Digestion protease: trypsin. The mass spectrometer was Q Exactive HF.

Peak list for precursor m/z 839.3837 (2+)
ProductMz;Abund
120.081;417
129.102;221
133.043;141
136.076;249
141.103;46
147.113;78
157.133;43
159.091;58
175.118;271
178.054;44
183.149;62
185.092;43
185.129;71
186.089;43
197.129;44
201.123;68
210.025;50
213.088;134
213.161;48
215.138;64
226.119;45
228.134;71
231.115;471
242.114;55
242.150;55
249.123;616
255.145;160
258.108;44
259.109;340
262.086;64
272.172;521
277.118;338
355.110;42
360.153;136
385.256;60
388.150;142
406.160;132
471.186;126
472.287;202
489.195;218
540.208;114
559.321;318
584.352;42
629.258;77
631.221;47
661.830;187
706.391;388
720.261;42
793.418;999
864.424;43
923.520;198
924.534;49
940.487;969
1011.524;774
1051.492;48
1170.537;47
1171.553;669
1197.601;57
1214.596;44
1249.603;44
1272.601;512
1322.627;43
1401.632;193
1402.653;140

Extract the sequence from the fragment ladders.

The neutral mass is 1676.753 Da for the 2+ precursor at m/z 839.3837.

y ions, from the C-terminus, starting at water plus a proton (19.018):
y1 175.118: +156.100 = R
y2 272.172: +97.054 = P
y3 385.256: +113.084 = L/I
y4 472.287: +87.031 = S
y5 559.321: +87.034 = S
y6 706.391: +147.070 = F
y7 793.418: +87.027 = S
y8 940.487: +147.069 = F
y9 1011.524: +71.037 = A
y10 1171.553: +160.029 = C(+57.02)
y11 1272.601: +101.048 = T
y12 1401.632: +129.031 = E
Last y -> MH+ (whole peptide): 276.13 = a gap that fits E + F, or L/I + Y (order open)

With a proton (1.007) as the starting point, the b ladder from the N-terminus reads:
b2 277.118: +276.111 = a gap that fits E + F (order open)
b3 406.160: +129.042 = E

These steps get as far as [276.111]ETC[+57.0215]AFSFSSLPR, leaving the gaps open. Read L as L or I.

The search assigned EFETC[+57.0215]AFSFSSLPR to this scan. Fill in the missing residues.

276.111 Da is EF, whose residues add up to 276.111.
Its calculated mass is 1676.750 Da, and the precursor gives 1676.753.

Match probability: 99%
Peak labels:
Imm-F: 120.081
Imm-C(cam): 133.043
y1: 175.118
int. SL: 201.123
a2: 249.123
y2-NH3: 255.145
b2-H2O: 259.109
int. TC[+57.0215]: 262.086
y2: 272.172
b2: 277.118
y3: 385.256
b3-H2O: 388.150
b3: 406.160
y4: 472.287
b4-H2O: 489.195
y5: 559.321
y6: 706.391
b6-H2O: 720.261
y7: 793.418
y8: 940.487
y9: 1011.524
y10: 1171.553
y11: 1272.601
y12: 1401.632